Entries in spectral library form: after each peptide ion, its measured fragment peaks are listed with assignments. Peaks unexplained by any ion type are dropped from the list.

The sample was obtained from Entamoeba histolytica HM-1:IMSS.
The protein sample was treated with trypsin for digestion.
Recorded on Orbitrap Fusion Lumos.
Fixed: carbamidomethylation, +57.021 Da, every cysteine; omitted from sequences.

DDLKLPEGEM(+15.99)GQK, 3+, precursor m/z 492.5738
[203.066,76] = a2;
[231.061,61] = b2;
[258.145,25] = y2-NH3;
[332.192,36] = y3;
[355.270,27] = LKL internal;
[415.231,28] = y4-CH4SO;
[446.198,43] = y8++;
[479.229,46] = y4;
[567.312,38] = b5-H2O;
[585.324,79] = b5;
[601.294,71] = y6-CH4SO;
[665.292,83] = y6;
[776.325,27] = y7-H2O;
[794.335,28] = y7;
[827.391,52] = y8-CH4SO;
[891.386,100] = y8
Probability: 99%

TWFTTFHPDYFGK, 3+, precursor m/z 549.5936
[159.092,22] = imm W;
[176.107,12] = y3++;
[185.092,10] = PD-CO internal;
[186.124,8] = y2-H2O;
[204.134,28] = y2;
[213.087,18] = PD internal;
[249.124,9] = y4-NH3++;
[260.139,100] = a2;
[285.136,7] = FH internal;
[288.134,35] = b2;
[351.202,15] = y3;
[376.150,12] = PDY internal;
[386.183,7] = TFH internal;
[432.206,9] = y7++;
[514.265,14] = y4;
[606.787,13] = y10++;
[629.292,7] = y5;
[680.321,13] = y11++;
[726.345,71] = y6;
[845.395,10] = y7-H2O;
[863.404,17] = y7;
[1010.466,9] = y8;
[1111.519,13] = y9
Probability: 99%

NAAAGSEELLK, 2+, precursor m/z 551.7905
[115.086,11] = AA-CO internal;
[129.102,22] = y1-H2O;
[130.086,12] = y1-NH3;
[143.081,11] = AA internal;
[147.113,26] = y1;
[158.092,100] = a2;
[169.061,8] = b2-NH3;
[186.087,97] = b2;
[229.130,10] = a3;
[240.098,26] = b3-NH3;
[257.125,49] = b3;
[260.197,13] = y2;
[373.281,13] = y3;
[502.323,9] = y4;
[718.397,9] = y6;
[775.419,61] = y7;
[846.455,79] = y8;
[917.492,72] = y9
Probability: 99%